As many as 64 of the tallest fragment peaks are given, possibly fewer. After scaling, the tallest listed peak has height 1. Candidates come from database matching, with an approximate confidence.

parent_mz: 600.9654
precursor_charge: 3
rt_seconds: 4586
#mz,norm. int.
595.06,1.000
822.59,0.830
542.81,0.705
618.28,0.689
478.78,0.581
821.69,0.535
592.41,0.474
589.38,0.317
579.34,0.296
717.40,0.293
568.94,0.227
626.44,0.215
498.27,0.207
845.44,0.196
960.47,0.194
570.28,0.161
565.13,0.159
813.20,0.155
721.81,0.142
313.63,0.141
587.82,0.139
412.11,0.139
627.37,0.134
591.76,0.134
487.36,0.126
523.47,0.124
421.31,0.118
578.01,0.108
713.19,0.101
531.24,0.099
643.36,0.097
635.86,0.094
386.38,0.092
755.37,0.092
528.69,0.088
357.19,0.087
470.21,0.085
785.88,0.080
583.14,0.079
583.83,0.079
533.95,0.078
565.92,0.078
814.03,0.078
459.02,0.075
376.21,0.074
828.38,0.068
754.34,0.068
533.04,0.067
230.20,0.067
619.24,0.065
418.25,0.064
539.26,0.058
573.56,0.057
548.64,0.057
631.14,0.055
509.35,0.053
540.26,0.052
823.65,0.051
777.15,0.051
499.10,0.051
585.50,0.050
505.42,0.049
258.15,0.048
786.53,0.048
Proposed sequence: [TMT6plex]-MHQSQDQVSLNER (very strong)
Modified residues: a TMT 6/10/11-plex tag on the N-terminus | Calculated mass: 1799.8787 Da | Error: -2.4 ppm | Explained intensity: 52% | Bond coverage: 9 of 12 | Protein match: Complement C3 (C3, P01026) | Location: 1520-1532 | Organism: Rattus norvegicus | Specificity: one end was not made by the enzyme | Order taken from the database: M1-H2, N11-R13
Peak annotations: 313.63 b3++, 357.19 b4++, 418.25 y3, 421.31 b5++, 478.78 b6++, 498.27 b2, 499.10 b2 isotope, 531.24 y4, 542.81 b7++, 579.34 y10-H2O++, 592.41 b8++, 595.06 precursor-H2O+++, 618.28 y5, 619.24 y5 isotope, 626.44 b3, 635.86 b9++, 643.36 y11-H2O++, 717.40 y6, 828.38 y7-NH3, 845.44 y7, 960.47 y8

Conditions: Sample from Rattus norvegicus. The sample: strain: Han Wistar (RjHan:WI); time: 12 weeks on diet; diet: CDAA and CSAA animals mixed in one TMT plex. The peptides come from proteins digested with trypsin. The mass spectrometer used was Orbitrap Fusion Lumos, with CID as the fragmentation method. Fragments were measured at unit resolution, so match them within 0.5 m/z.